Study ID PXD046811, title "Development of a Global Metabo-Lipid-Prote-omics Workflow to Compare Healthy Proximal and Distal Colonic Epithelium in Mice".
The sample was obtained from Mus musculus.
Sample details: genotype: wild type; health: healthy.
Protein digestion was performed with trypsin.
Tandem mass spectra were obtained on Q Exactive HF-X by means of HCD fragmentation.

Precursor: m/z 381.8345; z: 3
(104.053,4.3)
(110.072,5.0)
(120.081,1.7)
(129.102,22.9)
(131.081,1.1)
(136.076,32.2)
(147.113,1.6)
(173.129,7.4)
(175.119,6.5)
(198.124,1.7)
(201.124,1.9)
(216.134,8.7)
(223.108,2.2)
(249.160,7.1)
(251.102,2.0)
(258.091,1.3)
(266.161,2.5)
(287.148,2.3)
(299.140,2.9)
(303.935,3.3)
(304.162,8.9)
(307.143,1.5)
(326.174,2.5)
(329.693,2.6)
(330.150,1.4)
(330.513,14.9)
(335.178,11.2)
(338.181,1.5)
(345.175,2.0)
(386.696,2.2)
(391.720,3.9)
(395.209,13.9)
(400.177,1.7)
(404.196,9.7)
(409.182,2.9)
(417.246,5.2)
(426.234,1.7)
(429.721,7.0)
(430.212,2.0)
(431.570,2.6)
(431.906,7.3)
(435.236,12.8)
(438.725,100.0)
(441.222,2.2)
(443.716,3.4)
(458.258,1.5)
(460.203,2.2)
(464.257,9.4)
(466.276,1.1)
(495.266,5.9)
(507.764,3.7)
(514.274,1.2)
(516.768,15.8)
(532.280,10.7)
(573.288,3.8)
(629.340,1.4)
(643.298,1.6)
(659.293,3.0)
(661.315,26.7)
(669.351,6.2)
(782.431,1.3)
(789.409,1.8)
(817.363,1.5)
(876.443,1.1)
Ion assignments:
175.119: y1 +R
304.162: y2 +E
441.222: y3 +H
659.293: y5 +SM
330.150: y5 2+
817.363: y7 +GT
409.182: y7 2+
400.177: y7-H2O 2+
299.140: a2
104.053: Imm-M
110.072: Imm-H
136.076: Imm-Y
Sequence: YYGTSMHER
Reliability: 0.99
Other candidates: none
Mods: none | Calculated mass: 1142.4815 Da | Backbone bonds with an ion: 5 of 8 | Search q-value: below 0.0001 | Source protein: Carnosine N-methyltransferase (Carnmt1, Q80UY1) | Protein's organism: Mus musculus | Measured neutral mass: 1142.482 Da | Residues the ladder does not order: G3-T4, S5-M6